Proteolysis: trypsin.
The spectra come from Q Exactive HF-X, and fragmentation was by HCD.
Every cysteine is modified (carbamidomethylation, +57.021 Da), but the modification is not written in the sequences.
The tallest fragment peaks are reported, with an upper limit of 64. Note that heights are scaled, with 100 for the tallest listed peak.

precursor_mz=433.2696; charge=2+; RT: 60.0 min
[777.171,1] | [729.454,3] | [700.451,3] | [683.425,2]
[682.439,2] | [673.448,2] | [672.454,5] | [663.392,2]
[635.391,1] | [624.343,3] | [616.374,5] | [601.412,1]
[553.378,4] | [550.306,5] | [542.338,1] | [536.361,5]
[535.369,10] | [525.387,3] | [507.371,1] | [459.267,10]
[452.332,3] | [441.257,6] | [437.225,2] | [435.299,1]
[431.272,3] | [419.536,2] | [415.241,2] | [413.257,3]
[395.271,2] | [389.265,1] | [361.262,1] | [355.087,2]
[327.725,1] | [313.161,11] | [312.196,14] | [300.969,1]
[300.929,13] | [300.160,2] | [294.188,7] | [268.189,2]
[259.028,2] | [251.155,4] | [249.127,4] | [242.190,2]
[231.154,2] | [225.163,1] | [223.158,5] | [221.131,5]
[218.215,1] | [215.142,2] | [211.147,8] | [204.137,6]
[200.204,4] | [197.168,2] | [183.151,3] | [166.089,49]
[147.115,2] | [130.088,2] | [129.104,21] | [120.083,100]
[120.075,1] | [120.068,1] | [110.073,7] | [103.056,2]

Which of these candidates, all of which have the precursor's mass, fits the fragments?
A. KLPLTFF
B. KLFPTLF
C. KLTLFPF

Answer A: KLPLTFF. Number of matched b and y ions: 7 for A, 4 for B and 4 for C.

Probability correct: 0.85
Identified fragments: y1+ +F at 166.089; y2+ +F at 313.161; y5+ +PLT at 624.343; b2+ +KL at 242.190; b4+ +PL at 452.332; b5+ +T at 553.378; b6+ +F at 700.451; b2-NH3+ at 225.163; b4-NH3+ at 435.299; b5-H2O+ at 535.369; b5-NH3+ at 536.361; b5-H2O++ at 268.189; b6-H2O+ at 682.439; b6-NH3+ at 683.425; a5+ at 525.387; a6+ at 672.454; int. LP-CO at 183.151; int. LP at 211.147; int. LT at 215.142; int. TF-CO at 221.131; int. TF at 249.127; int. PLT-H2O at 294.188; int. PLT at 312.196; int. PLTF at 459.267; imm(F) at 120.083